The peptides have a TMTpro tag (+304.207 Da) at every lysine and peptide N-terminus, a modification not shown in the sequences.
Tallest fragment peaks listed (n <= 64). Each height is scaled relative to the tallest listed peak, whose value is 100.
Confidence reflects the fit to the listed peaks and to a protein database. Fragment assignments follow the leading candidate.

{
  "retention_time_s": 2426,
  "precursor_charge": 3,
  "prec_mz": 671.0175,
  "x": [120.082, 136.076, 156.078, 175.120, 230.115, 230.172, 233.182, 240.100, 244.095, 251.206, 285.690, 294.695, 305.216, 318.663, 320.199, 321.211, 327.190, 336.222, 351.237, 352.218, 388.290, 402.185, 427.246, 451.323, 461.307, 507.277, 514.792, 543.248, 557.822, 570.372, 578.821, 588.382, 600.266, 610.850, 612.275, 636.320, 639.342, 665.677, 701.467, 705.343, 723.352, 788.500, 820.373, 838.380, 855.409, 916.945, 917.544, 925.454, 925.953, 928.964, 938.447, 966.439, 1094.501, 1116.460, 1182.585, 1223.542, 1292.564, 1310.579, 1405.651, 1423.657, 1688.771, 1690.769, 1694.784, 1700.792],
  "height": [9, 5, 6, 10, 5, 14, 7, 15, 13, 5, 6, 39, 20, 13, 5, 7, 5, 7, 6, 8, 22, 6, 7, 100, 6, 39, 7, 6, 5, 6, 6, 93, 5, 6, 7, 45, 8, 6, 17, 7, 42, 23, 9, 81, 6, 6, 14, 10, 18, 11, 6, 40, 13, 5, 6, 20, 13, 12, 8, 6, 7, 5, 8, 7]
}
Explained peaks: 451.32 y1+ +K, 588.38 y2+ +H, 294.70 y2++, 701.47 y3+ +L, 351.24 y3++, 788.50 y4+ +S, 917.54 y5+ +E, 507.28 b2+ +SD, 636.32 b3+ +E, 723.35 b4+ +S, 838.38 b5+ +D, 966.44 b6+ +Q, 1094.50 b7+ +Q, 1223.54 b8+ +E, 1310.58 b9+ +S, 1423.66 b10+ +L, 570.37 y2-H2O+, 514.79 y6-NH3++, 578.82 y7-NH3++, 705.34 b4-H2O+, 820.37 b5-H2O+, 1292.56 b9-H2O+, 1405.65 b10-H2O+, 938.45 a6+, 244.10 int DQ, 305.22 intact tag
Suggested sequence: SDESDQQESLHK
Match confidence: 0.99
Formula: C71[13C]14H137N19[15N]4O32
Backbone bonds with an ion: 10 of 11
Species: Mus musculus
Order not shown by the fragments: S1-D2

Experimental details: Source organism: Mus musculus. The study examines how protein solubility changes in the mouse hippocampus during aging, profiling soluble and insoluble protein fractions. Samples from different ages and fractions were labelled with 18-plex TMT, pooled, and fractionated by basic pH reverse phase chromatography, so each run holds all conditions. Hippocampal tissue fractions run on short gels, in-gel trypsin digestion, TMT18-plex labelling, pooled, basic pH RP fractionation, nano C18 90 min gradient LC-MS/MS on Orbitrap Exploris 480, data-dependent HCD. Peptides were generated by digestion with trypsin. How were the spectra acquired? On Orbitrap Exploris 480, using HCD.